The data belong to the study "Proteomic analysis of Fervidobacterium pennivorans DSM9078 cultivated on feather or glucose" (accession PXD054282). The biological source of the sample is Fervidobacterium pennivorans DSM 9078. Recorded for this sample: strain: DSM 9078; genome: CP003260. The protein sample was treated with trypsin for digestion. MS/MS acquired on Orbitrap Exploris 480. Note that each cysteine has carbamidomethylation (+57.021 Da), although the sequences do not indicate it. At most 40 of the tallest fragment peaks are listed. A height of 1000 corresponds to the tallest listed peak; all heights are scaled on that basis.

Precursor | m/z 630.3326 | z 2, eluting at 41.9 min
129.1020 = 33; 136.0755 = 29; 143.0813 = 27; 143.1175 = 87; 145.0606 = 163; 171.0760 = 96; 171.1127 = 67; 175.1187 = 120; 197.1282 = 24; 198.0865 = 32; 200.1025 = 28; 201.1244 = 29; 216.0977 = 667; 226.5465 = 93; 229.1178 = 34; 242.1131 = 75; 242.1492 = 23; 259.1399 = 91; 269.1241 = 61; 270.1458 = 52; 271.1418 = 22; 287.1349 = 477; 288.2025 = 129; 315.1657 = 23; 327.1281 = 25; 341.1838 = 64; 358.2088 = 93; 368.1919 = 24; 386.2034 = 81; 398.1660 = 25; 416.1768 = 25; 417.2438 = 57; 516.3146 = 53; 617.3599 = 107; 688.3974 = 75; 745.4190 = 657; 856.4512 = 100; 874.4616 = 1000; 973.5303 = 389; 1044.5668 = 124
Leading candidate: SGAAVEGATVELR (0.99)
Modified residues: none
Molecular formula: C52H90N16O20
Calculated mass: 1258.6517 Da
Precursor mass error: -0.9 ppm
Intensity explained: 89%
Bond coverage: 11 of 12
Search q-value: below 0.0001
Measured neutral mass: 1258.651 Da
Stretches of unproven order: S1-G2
Identified fragments: 175.1187 -> y1, 288.2025 -> y2, 417.2438 -> y3, 516.3146 -> y4, 617.3599 -> y5, 688.3974 -> y6, 745.4190 -> y7, 874.4616 -> y8, 973.5303 -> y9, 1044.5668 -> y10, 145.0606 -> b2, 216.0977 -> b3, 287.1349 -> b4, 386.2034 -> b5, 856.4512 -> y8-H2O, 198.0865 -> b3-H2O, 269.1241 -> b4-H2O, 368.1919 -> b5-H2O, 259.1399 -> a4, 358.2088 -> a5, 143.0813 -> internal-AA, 143.1175 -> internal-AV-CO, 171.1127 -> internal-AV, 200.1025 -> internal-GAA, 201.1244 -> internal-TV, 229.1178 -> internal-VE, 242.1492 -> internal-AAV